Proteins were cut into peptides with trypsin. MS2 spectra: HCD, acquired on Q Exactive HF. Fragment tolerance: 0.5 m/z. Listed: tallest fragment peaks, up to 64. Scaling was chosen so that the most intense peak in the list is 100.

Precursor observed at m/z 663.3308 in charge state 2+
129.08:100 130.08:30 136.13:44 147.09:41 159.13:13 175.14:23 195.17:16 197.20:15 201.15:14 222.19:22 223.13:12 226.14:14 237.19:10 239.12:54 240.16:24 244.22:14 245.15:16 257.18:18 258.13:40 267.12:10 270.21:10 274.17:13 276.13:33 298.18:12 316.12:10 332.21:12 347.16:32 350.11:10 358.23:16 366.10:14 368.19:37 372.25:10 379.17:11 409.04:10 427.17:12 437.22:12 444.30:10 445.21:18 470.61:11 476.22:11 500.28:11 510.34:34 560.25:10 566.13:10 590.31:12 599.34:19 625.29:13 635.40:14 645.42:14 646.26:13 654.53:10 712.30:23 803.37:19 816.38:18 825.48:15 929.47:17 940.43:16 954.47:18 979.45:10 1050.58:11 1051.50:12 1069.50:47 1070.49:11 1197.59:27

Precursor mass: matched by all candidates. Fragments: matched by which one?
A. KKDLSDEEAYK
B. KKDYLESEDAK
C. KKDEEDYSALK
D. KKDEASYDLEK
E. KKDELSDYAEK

KKDELSDYAEK (E). b and y ion matches: 11 for A, 8 for B, 10 for C, 11 for D and 18 for E.

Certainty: 99%
Matched peaks:
129.08: y1-H2O+
136.13: imm Y
147.09: y1+
239.12: b2-H2O+
257.18: b2+
258.13: y2-H2O+
276.13: y2+
347.16: y3+
372.25: b3+
510.34: y4+
590.31: b10++ or y10-H2O++
599.34: y10++
625.29: y5+
654.53: parent-H2O++
712.30: y6+
816.38: b7+
825.48: y7+
954.47: y8+
979.45: b8+
1050.58: b9+
1069.50: y9+
1070.49: y9+ iso1
1197.59: y10+